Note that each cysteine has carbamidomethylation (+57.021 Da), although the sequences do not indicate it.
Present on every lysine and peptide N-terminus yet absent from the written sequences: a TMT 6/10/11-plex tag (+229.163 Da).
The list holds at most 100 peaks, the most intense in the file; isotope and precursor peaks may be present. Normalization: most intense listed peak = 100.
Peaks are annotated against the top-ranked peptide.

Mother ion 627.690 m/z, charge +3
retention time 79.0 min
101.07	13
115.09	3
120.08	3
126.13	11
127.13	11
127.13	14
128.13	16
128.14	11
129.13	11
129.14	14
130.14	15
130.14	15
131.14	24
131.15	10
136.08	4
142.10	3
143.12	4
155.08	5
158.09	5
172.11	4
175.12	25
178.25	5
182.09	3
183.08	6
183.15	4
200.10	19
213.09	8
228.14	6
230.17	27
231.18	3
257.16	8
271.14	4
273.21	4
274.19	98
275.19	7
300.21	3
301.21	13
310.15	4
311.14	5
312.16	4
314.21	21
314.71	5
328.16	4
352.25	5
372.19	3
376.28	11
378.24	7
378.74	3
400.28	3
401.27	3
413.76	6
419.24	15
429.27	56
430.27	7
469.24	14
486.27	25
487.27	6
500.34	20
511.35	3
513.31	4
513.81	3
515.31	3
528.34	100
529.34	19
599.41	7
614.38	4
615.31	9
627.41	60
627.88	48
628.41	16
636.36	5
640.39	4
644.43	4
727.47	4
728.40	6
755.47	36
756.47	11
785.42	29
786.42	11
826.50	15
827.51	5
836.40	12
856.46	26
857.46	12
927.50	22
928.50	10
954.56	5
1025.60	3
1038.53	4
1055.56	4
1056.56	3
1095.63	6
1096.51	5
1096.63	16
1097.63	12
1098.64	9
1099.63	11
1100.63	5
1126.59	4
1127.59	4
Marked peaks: 101.07 imm(Q), 126.13 tag reporter, 127.13 tag reporter, 127.13 tag reporter, 128.13 tag reporter, 128.14 tag reporter, 129.13 tag reporter, 129.14 tag reporter, 130.14 tag reporter, 130.14 tag reporter, 131.14 tag reporter, 131.15 tag reporter, 158.09 y1-NH3, 172.11 int. QA-CO, 175.12 y1, 200.10 int. QA, 213.09 int. PD, 228.14 int. QV, 230.17 tag ion, 231.18 tag ion isotope, 257.16 y2-NH3, 271.14 int. AQA, 273.21 a1, 274.19 y2, 275.19 y2 isotope, 301.21 b1, 312.16 int. PDV, 328.16 int. QAQ, 372.19 y3-NH3, 401.27 a2, 429.27 b2, 430.27 b2 isotope, 469.24 y4-NH3, 486.27 y4, 487.27 y4 isotope, 500.34 a3, 528.34 b3, 529.34 b3 isotope, 615.31 y5, 727.47 a5, 728.40 y6, 755.47 b5, 756.47 b5 isotope, 785.42 y7, 786.42 y7 isotope, 826.50 b6, 827.51 b6 isotope, 856.46 y8, 857.46 y8 isotope, 927.50 y9, 928.50 y9 isotope, 954.56 b7, 1025.60 b8, 1038.53 y10-NH3, 1055.56 y10, 1056.56 y10 isotope, 1096.63 b9, 1097.63 b9 isotope, 1098.64 b9 2nd isotope, 1099.63 b9 3rd isotope, 1126.59 y11, 1127.59 y11 isotope
Interpretation: AQVVQAQAAGLEPDVR (confident)
Elemental formula: C78[13C]4H138N23[15N]O26
Calculated monoisotopic mass: 1880.0319 Da
Matched intensity: 74%
Cleavages seen: 13 of 15
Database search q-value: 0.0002
From protein: Cobyric acid synthase (cobQ, B8G242)
Protein's organism: Desulfitobacterium hafniense
Residues whose order the peaks leave open: V4-Q5, P13-D14

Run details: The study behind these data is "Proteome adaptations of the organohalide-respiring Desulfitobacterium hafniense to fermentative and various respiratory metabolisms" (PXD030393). Species sampled: Desulfitobacterium hafniense DCB-2. Conditions of this sample: strain: DCB-2; material: cells; extract: OFF-Gel peptide fraction; fraction: 01. The proteins were cleaved with trypsin. Run on Orbitrap Fusion Lumos, fragmented with HCD.